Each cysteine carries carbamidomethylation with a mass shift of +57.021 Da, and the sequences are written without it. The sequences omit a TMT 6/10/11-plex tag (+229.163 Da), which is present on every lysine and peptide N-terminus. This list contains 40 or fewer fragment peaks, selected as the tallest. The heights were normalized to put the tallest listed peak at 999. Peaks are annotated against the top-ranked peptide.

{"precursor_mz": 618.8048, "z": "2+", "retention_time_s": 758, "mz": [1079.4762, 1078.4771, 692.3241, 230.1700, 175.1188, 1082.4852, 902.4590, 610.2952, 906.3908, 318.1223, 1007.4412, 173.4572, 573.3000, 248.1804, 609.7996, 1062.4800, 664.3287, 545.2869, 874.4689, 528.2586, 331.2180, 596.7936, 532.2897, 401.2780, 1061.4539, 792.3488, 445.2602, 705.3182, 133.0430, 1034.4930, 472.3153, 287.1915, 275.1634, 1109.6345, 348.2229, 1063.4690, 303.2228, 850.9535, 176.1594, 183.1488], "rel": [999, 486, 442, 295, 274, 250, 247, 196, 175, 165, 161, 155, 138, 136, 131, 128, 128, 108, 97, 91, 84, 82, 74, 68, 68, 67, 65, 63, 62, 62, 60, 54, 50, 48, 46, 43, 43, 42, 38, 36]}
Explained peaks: {"imm(C(cam))": 133.0430, "y1": 175.1188, "tag ion": 230.1700, "a1": 303.2228, "y2-NH3": 318.1223, "b1": 331.2180, "b2": 445.2602, "y4-NH3": 528.2586, "b3": 532.2897, "y4": 545.2869, "p-H2O++": 609.7996, "p-NH3++": 610.2952, "a4": 664.3287, "b4": 692.3241, "y5": 705.3182, "y6": 792.3488, "a6": 874.4689, "b6": 902.4590, "y7": 906.3908, "a7": 1034.4930, "b7": 1062.4800}
Call: TNSCPLCR (confidence 0.99)
Modified residues: only the fixed ones | Calculated monoisotopic mass: 1235.5954 Da | Intensity explained: 50% | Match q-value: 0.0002 | Source protein: E3 ubiquitin-protein ligase RNF181 (RNF181, Q9P0P0) | Location: 110-117 | Order not fixed by the main ion series: P5-L6

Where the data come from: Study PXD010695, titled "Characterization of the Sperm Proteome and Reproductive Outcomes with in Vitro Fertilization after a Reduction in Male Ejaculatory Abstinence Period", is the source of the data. The sample derives from Homo sapiens. Recorded for this sample: material: sperm from semen; clinical group: normal. Digestion: trypsin. Spectra were recorded on Orbitrap Fusion using HCD fragmentation.